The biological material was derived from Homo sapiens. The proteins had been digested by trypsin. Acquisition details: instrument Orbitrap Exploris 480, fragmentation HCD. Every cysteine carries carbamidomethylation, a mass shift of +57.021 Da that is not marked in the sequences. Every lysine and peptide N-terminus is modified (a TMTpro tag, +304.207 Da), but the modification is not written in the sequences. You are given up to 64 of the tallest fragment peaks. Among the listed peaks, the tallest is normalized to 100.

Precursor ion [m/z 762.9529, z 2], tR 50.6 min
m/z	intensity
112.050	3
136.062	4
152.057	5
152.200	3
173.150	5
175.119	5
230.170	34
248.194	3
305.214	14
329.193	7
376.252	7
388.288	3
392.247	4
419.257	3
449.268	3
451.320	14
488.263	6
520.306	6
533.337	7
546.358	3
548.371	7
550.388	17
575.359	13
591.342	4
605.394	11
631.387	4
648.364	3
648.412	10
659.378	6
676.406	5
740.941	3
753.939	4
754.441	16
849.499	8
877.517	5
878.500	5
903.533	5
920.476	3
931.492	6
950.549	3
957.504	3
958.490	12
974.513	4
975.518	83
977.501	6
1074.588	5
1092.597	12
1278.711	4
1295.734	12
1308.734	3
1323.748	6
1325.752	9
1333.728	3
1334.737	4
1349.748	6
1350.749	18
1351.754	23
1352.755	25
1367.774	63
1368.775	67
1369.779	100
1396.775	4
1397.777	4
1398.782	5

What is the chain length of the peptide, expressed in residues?
Number of residues: 8.

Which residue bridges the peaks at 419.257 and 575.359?
The spacing comes out at 156.102. That corresponds to arginine (R), residue mass 156.101.

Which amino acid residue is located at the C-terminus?
Residue: lysine (K).

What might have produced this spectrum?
{"NRTPSDVK": "high"}

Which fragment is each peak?
- 451.320: y1
- 550.388: y2
- 849.499: y5
- 950.549: y6
- 419.257: b1
- 575.359: b2
- 676.406: b3
- 975.518: b6
- 488.263: b6^2
- 1074.588: b7
- 659.378: b3-17
- 957.504: b6-18
- 958.490: b6-17
- 648.412: a3
- 754.441: p-17^2
- 305.214: cleaved tag